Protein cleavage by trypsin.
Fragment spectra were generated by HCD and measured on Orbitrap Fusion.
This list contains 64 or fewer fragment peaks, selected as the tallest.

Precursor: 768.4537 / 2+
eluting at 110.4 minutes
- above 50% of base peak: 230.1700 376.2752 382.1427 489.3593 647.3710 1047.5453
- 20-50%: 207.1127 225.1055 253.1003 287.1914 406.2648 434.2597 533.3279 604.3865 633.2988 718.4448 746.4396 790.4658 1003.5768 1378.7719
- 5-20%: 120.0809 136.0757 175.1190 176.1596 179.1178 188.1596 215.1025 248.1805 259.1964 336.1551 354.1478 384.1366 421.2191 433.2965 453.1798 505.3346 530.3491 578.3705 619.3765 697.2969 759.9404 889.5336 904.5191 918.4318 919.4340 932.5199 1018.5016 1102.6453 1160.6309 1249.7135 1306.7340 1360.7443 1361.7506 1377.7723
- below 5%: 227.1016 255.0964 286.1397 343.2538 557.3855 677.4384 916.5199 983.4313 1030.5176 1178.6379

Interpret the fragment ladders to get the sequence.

Neutral mass 1534.893 Da (precursor m/z 768.4537, 2+).

The y series is read from the C-terminus and starts from water plus a proton (19.018):
y1 376.2752: +357.2574 = K(+229.16)
y2 489.3593: +113.0841 = L/I
y3 604.3865: +115.0272 = D
y4 790.4658: +186.0793 = W
y5 889.5336: +99.0678 = V
y6 1003.5768: +114.0432 = N
y7 1102.6453: +99.0685 = V
y8 1249.7135: +147.0682 = F
Whole peptide (MH+) minus the last y ion: 286.19 = G with the terminal +229.16

b ladder from the N-terminus, baseline proton = 1.007:
b1 287.1914: +286.1841 = G with the terminal +229.16
b2 434.2597: +147.0683 = F
b3 533.3279: +99.0682 = V
b4 647.3710: +114.0431 = N
b5 746.4396: +99.0686 = V
b6 932.5199: +186.0803 = W
b7 1047.5453: +115.0254 = D
b8 1160.6309: +113.0856 = L/I
Remainder from the last b ion to MH+ minus water: 357.26 = K(+229.16)

The matched peptide reads [TMT6plex]-GFVNVWDLK[TMT6plex] and has a calculated mass of 1534.891 Da. Caveat: nothing in these steps tells L from I.

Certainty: firm
Peak identities: 120.0809 immonium F; 230.1700 tag ion; 259.1964 a1; 287.1914 b1; 376.2752 y1; 406.2648 a2; 434.2597 b2; 489.3593 y2; 505.3346 a3; 533.3279 b3; 604.3865 y3; 619.3765 a4; 647.3710 b4; 718.4448 a5; 746.4396 b5; 759.9404 precursor-NH3^2; 790.4658 y4; 889.5336 y5; 904.5191 a6; 932.5199 b6; 1003.5768 y6; 1030.5176 b7-NH3; 1047.5453 b7; 1102.6453 y7; 1160.6309 b8; 1249.7135 y8